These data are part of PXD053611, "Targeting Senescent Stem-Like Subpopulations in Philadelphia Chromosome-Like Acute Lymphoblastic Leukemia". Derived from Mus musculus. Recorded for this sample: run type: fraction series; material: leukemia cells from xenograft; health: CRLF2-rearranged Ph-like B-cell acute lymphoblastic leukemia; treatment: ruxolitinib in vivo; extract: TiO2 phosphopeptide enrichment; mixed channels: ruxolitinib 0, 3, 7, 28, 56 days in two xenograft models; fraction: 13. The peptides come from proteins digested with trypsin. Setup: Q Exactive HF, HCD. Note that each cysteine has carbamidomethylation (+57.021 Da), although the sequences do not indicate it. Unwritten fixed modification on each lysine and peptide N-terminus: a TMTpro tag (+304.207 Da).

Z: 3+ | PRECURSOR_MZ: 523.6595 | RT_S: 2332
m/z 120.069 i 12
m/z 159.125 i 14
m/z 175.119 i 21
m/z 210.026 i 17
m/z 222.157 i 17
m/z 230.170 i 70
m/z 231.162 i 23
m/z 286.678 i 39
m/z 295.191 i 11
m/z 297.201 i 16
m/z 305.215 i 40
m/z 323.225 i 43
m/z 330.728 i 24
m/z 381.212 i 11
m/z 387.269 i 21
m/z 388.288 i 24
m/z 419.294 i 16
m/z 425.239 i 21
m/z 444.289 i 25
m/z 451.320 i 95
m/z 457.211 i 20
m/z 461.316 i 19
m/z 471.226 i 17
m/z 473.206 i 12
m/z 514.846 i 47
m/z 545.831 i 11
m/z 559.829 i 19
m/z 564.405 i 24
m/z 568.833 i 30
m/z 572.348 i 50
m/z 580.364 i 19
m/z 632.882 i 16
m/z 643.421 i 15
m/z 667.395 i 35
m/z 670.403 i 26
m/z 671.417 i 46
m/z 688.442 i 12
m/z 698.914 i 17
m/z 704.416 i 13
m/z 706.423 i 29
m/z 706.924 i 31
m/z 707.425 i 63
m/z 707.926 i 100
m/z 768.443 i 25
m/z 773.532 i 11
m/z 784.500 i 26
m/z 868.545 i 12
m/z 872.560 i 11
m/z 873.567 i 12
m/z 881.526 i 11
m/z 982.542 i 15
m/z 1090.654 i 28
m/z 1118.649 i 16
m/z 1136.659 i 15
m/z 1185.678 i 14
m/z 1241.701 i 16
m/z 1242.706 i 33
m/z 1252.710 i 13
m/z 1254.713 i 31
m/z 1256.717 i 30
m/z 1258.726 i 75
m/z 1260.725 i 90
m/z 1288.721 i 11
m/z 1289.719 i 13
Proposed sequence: RQVLTSEK
Confidence: very strong, 99%
Close rivals: n/a
Modifications: only the fixed ones
Molecular formula: C56[13C]14H123N15[15N]4O20
Mass error: +1.5 ppm
Intensity explained: 30%
From protein: Complement C3 (C3, P01027)
Order taken from the database: none
What each peak is: 451.320 (y1), 580.364 (y2), 667.395 (y3), 768.443 (y4), 881.526 (y5), 461.316 (b1), 231.162 (b1(2+)), 295.191 (b2(2+)), 688.442 (b3), 1118.649 (b7), 559.829 (b7(2+)), 1090.654 (y7-18), 545.831 (y7-18(2+)), 572.348 (b2-17), 286.678 (b2-17(2+)), 671.417 (b3-17), 784.500 (b4-17), 305.215 (tag ion)